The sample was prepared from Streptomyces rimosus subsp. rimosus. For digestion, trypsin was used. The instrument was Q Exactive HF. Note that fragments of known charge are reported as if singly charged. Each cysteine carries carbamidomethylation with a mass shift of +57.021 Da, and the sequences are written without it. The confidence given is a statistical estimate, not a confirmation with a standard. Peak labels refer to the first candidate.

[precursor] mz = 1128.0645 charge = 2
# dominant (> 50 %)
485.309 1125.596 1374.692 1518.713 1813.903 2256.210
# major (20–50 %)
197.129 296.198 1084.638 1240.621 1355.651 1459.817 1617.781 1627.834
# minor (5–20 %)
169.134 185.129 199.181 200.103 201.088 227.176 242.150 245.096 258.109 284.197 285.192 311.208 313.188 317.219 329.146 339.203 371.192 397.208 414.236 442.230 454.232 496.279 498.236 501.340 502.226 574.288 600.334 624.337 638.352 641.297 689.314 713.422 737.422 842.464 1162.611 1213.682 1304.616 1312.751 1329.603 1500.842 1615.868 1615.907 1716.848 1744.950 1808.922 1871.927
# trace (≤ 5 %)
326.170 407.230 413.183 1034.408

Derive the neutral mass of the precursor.
Taking the proton mass 1.00728 off the m/z and then multiplying by 2 gives 2254.114 Da.

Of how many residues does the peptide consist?
Number of residues: 21.

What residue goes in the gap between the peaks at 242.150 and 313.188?
Subtraction gives 71.038, which matches the residue mass of alanine (A) (71.037).

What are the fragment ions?
169.13  int PV-CO
185.13  b2
197.13  int PV
200.10  int AGA
201.09  int AE
242.15  b3
258.11  int GAE
285.19  a4
296.20  int PVV
313.19  b4
317.22  y3
326.17  int EPV
329.15  int AGAE
339.20  int PAGL
397.21  int AEPV
413.18  int PWE
414.24  a5
442.23  b5
485.31  y5
574.29  int PVVYD
600.33  y6
638.35  b7
641.30  int PWELD
689.31  int PVVYDD
713.42  y7
737.42  b8
842.46  y8
1125.60  y10
1240.62  y11
1355.65  y12
1518.71  y13
1617.78  y14
1716.85  y15
1813.90  y16

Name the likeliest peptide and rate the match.
LAGAEPVVYDDPWELDPAGLK - confident